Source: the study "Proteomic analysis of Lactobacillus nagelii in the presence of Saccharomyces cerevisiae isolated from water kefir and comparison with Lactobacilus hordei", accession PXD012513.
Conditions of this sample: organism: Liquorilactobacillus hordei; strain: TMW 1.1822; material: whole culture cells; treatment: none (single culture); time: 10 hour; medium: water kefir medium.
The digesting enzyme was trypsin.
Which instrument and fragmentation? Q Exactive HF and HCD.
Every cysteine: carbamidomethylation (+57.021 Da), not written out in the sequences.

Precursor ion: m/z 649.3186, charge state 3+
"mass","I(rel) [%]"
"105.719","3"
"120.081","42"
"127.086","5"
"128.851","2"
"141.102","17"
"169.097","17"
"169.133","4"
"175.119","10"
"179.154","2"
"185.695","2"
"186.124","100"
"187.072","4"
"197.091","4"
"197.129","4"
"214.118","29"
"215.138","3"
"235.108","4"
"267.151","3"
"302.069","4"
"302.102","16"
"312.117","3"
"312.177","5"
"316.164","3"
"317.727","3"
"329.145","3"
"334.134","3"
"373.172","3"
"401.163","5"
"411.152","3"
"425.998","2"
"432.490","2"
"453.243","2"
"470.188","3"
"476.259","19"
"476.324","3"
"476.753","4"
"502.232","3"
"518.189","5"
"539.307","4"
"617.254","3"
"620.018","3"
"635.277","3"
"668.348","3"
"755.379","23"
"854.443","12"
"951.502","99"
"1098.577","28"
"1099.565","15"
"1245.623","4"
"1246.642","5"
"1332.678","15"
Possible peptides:
1) NVDGEVSFFPVSENIHR, probability 99%
Modified residues: none | Calculated monoisotopic mass: 1944.9330 Da | Error: +0.5 ppm | From protein: N5-carboxyaminoimidazole ribonucleotide synthase (purK, A0A3S6QN33) | Measured neutral mass: 1944.934 Da | Order taken from the database: N1-V2, G4-V6, N14-I15
Assigned peaks:
120.081: immonium F
169.133: internal-PV-CO
175.119: y1+
186.124: a2+
187.072: internal-GE
197.091: b2-NH3+
197.129: internal-PV
214.118: b2+
235.108: internal-SF
312.117: b3-NH3+
312.177: y2+
329.145: b3+
373.172: internal-GEVS
401.163: internal-VDGE
476.259: y8++
539.307: y4+
668.348: y5+
755.379: y6+
854.443: y7+
951.502: y8+
1098.577: y9+
1245.623: y10+
1332.678: y11+